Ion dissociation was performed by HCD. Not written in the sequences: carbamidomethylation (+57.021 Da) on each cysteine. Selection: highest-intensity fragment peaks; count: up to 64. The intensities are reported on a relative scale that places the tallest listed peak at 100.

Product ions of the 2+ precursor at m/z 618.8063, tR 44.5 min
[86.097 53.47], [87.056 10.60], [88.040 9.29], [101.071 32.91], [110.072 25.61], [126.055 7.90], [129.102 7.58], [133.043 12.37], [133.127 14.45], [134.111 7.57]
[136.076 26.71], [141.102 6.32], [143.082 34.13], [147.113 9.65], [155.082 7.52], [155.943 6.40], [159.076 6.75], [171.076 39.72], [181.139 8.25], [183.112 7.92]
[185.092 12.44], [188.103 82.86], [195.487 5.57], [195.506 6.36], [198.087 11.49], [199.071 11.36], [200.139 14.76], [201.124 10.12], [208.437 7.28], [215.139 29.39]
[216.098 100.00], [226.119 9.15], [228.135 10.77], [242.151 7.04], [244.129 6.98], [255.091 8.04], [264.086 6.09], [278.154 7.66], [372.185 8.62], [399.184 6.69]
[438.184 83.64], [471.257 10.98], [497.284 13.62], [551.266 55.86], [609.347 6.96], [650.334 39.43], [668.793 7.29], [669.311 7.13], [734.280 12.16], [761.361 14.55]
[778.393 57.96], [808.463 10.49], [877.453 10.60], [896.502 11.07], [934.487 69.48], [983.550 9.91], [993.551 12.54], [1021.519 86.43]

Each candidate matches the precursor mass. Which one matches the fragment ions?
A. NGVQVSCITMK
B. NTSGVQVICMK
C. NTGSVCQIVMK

Pick B, NTSGVQVICMK. Matched b and y ions per candidate: 2 for A, 9 for B and 6 for C.

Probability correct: 0.99
Fragment matches:
86.097: Imm-L/I
87.056: a1
101.071: Imm-Q
129.102: y1-H2O
133.043: Imm-C(cam)
147.113: y1
188.103: a2
198.087: b2-H2O
199.071: b2-NH3
200.139: VQ-CO internal
216.098: b2
226.119: SGV-H2O internal
228.135: VQ internal
244.129: SGV internal
278.154: y2
372.185: SGVQ internal
438.184: y3
551.266: y4
650.334: y5
761.361: y6-NH3
778.393: y6
934.487: y8
1021.519: y9